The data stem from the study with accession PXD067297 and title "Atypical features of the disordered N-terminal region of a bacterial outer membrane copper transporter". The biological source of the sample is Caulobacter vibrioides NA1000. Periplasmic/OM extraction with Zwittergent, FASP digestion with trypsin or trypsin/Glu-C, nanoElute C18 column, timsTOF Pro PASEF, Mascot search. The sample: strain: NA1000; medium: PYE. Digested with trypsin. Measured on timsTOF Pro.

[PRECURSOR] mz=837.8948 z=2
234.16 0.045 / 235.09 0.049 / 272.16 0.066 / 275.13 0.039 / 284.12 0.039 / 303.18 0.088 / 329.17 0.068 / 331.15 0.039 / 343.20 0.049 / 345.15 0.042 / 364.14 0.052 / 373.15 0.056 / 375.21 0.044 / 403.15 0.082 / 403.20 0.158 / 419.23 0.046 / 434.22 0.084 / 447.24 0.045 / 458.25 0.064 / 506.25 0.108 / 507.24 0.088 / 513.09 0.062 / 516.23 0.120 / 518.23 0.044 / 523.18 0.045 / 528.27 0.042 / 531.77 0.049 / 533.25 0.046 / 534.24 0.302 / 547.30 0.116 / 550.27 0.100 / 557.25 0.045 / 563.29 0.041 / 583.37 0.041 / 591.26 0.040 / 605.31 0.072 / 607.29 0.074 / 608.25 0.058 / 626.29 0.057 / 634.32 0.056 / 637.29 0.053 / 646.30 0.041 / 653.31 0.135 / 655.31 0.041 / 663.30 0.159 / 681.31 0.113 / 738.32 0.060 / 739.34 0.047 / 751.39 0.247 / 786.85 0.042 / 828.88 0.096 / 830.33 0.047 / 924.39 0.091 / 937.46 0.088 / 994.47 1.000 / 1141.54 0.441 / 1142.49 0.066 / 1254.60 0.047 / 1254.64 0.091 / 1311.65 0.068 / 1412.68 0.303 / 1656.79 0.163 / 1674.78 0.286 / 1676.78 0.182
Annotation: 303.18 y(2) +QR | 434.22 y(3) +M | 547.30 y(4) +I | 751.39 y(6) +GF | 937.46 y(8) +GE | 994.47 y(9) +G | 1141.54 y(10) +F | 1254.64 y(11) +L | 1311.65 y(12) +G | 1412.68 y(13) +T | 534.24 b(5) | 681.31 b(6) +F | 738.32 b(7) +G | 924.39 b(9) +GE | 403.15 b(4)-H2O | 516.23 b(5)-H2O | 663.30 b(6)-H2O | 235.09 a(2) | 506.25 a(5) | 653.31 a(6) | 828.88 precursor-H2O(2+) | 1674.78 precursor | 272.16 int. TGL | 403.20 int. MTGL
Proposed peptides: {"MMTGLFGGEGFIMQR": "very strong"}
Mods: none
Molecular formula: C73H115N19O20S3
Monoisotopic mass: 1673.7728 Da
Source protein: AIM24 family protein (CCNA_01172, A0A0H3C5S8)
Residues: 154-168
Protein's organism: Caulobacter vibrioides
Precursor neutral mass: 1673.775 Da
Order not fixed by the main ion series: G8-E9, G10-F11, Q14-R15